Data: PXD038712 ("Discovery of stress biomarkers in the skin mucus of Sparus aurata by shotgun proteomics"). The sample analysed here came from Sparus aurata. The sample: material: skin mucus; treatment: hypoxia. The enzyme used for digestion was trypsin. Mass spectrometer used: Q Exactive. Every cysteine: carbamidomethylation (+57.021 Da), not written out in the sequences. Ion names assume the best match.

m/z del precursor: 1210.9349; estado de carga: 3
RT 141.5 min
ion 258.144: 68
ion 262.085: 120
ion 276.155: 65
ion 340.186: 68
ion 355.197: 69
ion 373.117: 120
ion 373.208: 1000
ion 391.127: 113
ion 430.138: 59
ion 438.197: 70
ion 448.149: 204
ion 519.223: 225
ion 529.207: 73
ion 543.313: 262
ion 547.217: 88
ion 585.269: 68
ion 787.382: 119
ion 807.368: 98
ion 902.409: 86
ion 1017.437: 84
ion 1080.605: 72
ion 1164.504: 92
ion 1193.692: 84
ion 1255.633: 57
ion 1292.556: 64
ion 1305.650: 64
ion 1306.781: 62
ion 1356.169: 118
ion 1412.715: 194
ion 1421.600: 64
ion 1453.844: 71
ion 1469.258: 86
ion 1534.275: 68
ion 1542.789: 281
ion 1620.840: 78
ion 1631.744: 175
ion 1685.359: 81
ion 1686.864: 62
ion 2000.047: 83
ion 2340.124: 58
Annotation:
| m/z | ion |
|---|---|
| 276.155 | y2 +EK |
| 373.208 | y3 +P |
| 543.313 | y5 +GL |
| 787.382 | y7 +ED |
| 902.409 | y8 +D |
| 1017.437 | y9 +D |
| 1164.504 | y10 +F |
| 1292.556 | y11 +Q |
| 1421.600 | y12 +E |
| 1631.744 | y14 +PL |
| 1305.650 | y23^2 |
| 1356.169 | y24^2 +T |
| 1412.715 | y25^2 +L |
| 1469.258 | y26^2 +L |
| 1542.789 | y27^2 +F |
| 1620.840 | y29^2 +GV |
| 1685.359 | y30^2 +E |
| 262.085 | b2 +CT |
| 391.127 | b3 +E |
| 448.149 | b4 +G |
| 547.217 | b5 +V |
| 807.368 | b7 +FL |
| 2000.047 | b18 |
| 258.144 | y2-H2O |
| 355.197 | y3-H2O |
| 1534.275 | y27-NH3^2 |
| 373.117 | b3-H2O |
| 430.138 | b4-H2O |
| 529.207 | b5-H2O |
| 519.223 | a5 |
| 340.186 | int. EPL |
Possible sequences:
1) CTEGVFLLTTSPRPVLVEPLEQFDDEDGLPEK, probability 99%
Modified residues: only the fixed ones
Molecular formula: C161H252N38O55S
Mass error: +0.5 ppm
From protein: Splicing factor proline/glutamine-rich (sfpq, A0A671YVS8)
Protein positions: 417-448